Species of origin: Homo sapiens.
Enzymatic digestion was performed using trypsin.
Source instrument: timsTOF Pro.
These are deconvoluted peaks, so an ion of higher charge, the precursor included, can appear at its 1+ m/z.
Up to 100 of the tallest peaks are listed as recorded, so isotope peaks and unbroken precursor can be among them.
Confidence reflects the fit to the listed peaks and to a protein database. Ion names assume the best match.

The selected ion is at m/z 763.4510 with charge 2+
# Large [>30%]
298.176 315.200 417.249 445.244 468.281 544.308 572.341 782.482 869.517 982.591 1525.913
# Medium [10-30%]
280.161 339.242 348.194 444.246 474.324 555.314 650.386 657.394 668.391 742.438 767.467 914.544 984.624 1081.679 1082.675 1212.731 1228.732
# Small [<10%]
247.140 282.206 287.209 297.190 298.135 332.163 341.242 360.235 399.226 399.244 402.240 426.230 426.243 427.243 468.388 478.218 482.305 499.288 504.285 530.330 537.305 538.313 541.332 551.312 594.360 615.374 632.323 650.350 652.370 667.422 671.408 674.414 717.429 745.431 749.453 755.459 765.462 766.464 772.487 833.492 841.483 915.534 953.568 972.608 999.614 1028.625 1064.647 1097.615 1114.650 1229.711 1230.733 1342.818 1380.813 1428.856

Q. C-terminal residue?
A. K = lysine.

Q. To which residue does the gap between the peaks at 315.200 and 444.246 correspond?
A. Measured gap 129.046 versus residue mass 129.043: a match to glutamate (E).

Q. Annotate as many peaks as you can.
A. 445.244 -> b4 | 782.482 -> y7 | 982.591 -> y9 | 468.281 -> int PIKE | 869.517 -> y8 | 315.200 -> y3 | 544.308 -> b5 | 417.249 -> a4 | 572.341 -> y5 | 298.176 -> b3 | 1228.732 -> y11 | 280.161 -> b3-H2O | 444.246 -> y4 | 668.391 -> y6-NH3 | 555.314 -> y5-NH3 | 1082.675 -> b10 | 1081.679 -> y10 | 339.242 -> int PIK | 348.194 -> int SLF | 657.394 -> b6 | 427.243 -> b4-H2O | 671.408 -> y12²⁺ | 1428.856 -> y13 | 297.190 -> y3-H2O | 426.230 -> y4-H2O | 667.422 -> y6-H2O | 541.332 -> y10²⁺ | 765.462 -> y7-NH3 | 1064.647 -> b10-H2O | 841.483 -> b8

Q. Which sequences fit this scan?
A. PSLFVLSPIKEPAK, probability 99%

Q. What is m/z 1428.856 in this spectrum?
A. The peak at m/z 1428.856 is assigned to y13, which represents the last 13 residues (SLFVLSPIKEPAK), charge 1+.